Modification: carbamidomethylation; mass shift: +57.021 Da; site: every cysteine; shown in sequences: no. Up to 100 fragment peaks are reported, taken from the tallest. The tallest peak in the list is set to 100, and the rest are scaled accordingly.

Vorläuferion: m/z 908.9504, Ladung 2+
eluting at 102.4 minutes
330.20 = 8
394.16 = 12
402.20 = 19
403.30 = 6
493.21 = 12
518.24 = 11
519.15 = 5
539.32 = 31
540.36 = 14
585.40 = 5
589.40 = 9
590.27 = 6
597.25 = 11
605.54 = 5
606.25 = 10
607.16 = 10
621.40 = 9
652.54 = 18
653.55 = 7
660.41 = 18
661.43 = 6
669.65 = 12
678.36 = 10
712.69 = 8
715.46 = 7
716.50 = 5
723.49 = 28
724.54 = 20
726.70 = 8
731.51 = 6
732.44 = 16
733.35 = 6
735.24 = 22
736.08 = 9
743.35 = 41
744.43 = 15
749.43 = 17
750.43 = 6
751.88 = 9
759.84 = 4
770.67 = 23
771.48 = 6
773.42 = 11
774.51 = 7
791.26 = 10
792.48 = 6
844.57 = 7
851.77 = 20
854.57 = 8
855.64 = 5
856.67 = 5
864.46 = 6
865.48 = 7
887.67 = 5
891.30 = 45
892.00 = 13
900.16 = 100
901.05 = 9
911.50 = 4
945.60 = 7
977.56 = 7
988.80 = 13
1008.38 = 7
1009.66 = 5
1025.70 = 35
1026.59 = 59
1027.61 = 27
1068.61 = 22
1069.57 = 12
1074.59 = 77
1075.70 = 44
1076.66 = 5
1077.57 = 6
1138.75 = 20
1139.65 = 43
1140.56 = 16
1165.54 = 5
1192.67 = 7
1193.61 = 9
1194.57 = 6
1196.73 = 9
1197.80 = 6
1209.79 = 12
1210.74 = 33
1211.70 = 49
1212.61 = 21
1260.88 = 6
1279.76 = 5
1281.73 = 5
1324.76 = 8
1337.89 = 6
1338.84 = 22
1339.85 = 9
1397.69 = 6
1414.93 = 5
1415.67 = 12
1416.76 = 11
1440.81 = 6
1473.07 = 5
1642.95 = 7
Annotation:
330.20 b3-18
402.20 y4
403.30 y4 13C
518.24 b5-18
519.15 b5-18 13C
539.32 y5
540.36 y5 13C
589.40 b6-18
652.54 y6
653.55 y6 13C
660.41 b7-18
661.43 b7-18 13C
678.36 b7
723.49 y7
773.42 b8-18
774.51 b8-18 13C
844.57 y17(2+)
854.57 y8
855.64 y8 13C
900.16 parent-18(2+)
911.50 y9
945.60 b10-18
1026.59 y10
1027.61 y10 13C
1077.57 b11-17
1139.65 y11
1140.56 y11 13C
1165.54 b12
1192.67 y12-18
1210.74 y12
1281.73 y13
1338.84 y14
1339.85 y14 13C
1397.69 b14-18
1415.67 b14
1416.76 b14 13C
1642.95 b17
Possible peptides:
1. EFAMGAALN(+0.98)GMALHGGLR, 85%
Modifications: deamidation on N9 | Chemical formula: C78H125N23O23S2 | Error: +5.6 ppm | Share of listed intensity explained: 42% | Measured neutral mass: 1815.886 Da | Stretches of unproven order: F2-M4, G15-L17

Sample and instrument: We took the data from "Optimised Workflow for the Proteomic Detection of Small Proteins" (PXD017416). The sample analysed here came from Bacillus subtilis subsp. subtilis str. 168. The sample: strain: 168 trp+; material: cells; extract: trypsin digest; method: LTQ Orbitrap Elite, CID. The sample was digested using trypsin. Peptides were fragmented with CID. Expect fragment mass errors of up to 0.5 m/z.